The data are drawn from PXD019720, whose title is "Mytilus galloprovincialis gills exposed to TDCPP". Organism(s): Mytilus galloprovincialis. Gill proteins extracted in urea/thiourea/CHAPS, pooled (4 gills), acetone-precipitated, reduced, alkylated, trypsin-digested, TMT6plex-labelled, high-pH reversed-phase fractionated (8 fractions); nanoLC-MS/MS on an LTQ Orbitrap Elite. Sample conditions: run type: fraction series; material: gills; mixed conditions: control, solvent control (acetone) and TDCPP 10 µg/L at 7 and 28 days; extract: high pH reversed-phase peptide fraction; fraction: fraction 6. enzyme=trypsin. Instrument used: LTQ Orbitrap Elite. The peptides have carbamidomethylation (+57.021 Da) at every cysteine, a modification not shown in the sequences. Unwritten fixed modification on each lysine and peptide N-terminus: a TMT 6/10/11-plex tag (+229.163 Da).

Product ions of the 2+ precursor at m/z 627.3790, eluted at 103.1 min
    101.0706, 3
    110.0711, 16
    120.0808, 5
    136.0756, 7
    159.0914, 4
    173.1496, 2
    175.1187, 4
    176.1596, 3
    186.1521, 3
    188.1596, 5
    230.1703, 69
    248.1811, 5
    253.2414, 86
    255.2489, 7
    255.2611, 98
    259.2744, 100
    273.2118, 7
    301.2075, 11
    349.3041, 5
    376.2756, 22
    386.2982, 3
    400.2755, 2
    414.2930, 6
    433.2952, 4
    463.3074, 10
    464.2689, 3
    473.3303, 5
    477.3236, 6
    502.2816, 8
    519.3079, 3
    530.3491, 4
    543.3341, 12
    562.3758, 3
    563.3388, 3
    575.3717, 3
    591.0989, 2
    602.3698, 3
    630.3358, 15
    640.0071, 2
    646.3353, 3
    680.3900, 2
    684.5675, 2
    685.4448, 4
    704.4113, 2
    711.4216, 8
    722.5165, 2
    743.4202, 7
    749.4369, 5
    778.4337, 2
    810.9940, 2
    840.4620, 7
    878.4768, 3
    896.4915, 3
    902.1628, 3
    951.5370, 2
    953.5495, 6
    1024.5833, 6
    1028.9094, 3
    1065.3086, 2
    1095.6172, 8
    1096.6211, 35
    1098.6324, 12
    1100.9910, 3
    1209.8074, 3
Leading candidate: AIESFTK
Estimated confidence: 90%
PTMs: only the fixed ones | Elemental formula: C52[13C]8H98N10[15N]2O16 | Calculated monoisotopic mass: 1252.7433 Da | Error: +0.1 ppm | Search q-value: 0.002 | Protein: Outer dynein arm-docking complex subunit 4 (MGAL_10B020476, A0A8B6DRX3) | Residues: 38-44 | Protein's organism: Mytilus galloprovincialis | Neutral mass: 1252.743 Da | Order taken from the database: S4-F5
Interpreted peaks:
ion	m/z
tag ion	230.1703
y_1	376.2756
b_3	543.3341
b_1	301.2075
y_4	711.4216
a_1	273.2118
y_5	840.4620
b_2	414.2930
y_6	953.5495
y_2	477.3236
Imm-F	120.0808
b_6	878.4768
a_2	386.2982